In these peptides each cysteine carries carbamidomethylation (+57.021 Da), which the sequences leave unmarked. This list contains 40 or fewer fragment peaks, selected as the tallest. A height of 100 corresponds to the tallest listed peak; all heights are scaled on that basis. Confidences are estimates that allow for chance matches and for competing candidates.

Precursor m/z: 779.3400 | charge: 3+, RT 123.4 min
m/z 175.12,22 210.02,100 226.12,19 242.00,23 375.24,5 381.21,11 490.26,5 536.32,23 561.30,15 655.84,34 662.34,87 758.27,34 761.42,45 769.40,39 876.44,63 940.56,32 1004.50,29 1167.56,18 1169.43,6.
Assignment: GEPGNMQDDPQYQDVTADVTR (probable)
Modified residues: none
Formula: C95H146N28O39S
Error: -1.8 ppm
From protein: Dihydropteroate synthase (folP, Q88DV2)
Protein's organism: Pseudomonas putida
Observed mass: 2334.998 Da
Residues whose order the peaks leave open: G1-Q11, V19-T20
Ions assigned: 175.12: y1, 226.12: internal PQ, 375.24: y3, 381.21: y7++, 490.26: y4, 561.30: y5, 662.34: y6, 761.42: y7, 876.44: y8, 1004.50: y9, 1167.56: y10, 1169.43: b11

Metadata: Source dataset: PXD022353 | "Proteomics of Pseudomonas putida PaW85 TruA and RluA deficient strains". The sample derives from Pseudomonas putida KT2440. The sample: strain: PaW85 (KT2440 isogenic); material: whole cells; genotype: rluA deletion; medium: M9 glucose + casamino acids; time: mid-log phase. Digestion: trypsin. Measurements were performed with LTQ Orbitrap XL as the instrument.